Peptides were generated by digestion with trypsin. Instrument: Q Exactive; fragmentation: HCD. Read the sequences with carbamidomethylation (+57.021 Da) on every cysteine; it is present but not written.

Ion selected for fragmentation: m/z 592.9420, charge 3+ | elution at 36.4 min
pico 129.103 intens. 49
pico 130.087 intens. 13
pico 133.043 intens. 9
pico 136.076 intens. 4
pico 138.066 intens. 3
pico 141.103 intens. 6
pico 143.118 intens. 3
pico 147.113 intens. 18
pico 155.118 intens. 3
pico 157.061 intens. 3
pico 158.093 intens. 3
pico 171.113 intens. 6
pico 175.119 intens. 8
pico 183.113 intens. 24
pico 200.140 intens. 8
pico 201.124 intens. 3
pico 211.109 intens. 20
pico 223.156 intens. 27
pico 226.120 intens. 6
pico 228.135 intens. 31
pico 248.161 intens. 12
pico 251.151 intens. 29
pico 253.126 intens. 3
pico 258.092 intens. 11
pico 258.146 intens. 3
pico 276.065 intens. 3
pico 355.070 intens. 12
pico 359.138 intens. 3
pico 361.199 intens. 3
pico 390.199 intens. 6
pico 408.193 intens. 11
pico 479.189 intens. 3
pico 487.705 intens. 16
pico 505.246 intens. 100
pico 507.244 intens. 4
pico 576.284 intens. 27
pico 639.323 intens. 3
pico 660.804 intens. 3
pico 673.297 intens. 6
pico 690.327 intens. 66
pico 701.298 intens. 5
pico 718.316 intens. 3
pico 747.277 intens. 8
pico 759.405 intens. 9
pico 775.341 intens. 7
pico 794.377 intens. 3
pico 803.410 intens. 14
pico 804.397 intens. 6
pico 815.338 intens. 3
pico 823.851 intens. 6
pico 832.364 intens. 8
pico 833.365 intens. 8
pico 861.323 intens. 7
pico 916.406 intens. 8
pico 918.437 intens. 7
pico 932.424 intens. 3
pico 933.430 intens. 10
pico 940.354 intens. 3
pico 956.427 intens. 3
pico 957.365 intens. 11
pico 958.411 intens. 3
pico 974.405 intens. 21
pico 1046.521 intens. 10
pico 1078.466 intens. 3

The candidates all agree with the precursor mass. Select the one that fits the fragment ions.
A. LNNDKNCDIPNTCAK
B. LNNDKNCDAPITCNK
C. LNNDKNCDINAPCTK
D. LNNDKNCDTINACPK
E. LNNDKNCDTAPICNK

C, i.e. LNNDKNCDINAPCTK. Matched b and y fragment ions: 12 for A, 11 for B, 17 for C, 11 for D and 11 for E.

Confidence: 99%
Labelled peaks: y1-H2O (129.103); y1-NH3 (130.087); immonium C(cam) (133.043); y1 (147.113); a2 (200.140); b2-NH3 (211.109); b2 (228.135); y2 (248.161); y4^2 (253.126); internal PC (258.092); internal CD (276.065); internal PCT (359.138); y3 (408.193); b8-NH3^2 (479.189); b8^2 (487.705); y4 (505.246); y5 (576.284); y11^2 (660.804); y6-NH3 (673.297); y6 (690.327); y12^2 (718.316); y13^2 (775.341); y7 (803.410); y14-NH3^2 (823.851); y14^2 (832.364); y8 (918.437); b8 (974.405); y9 (1078.466)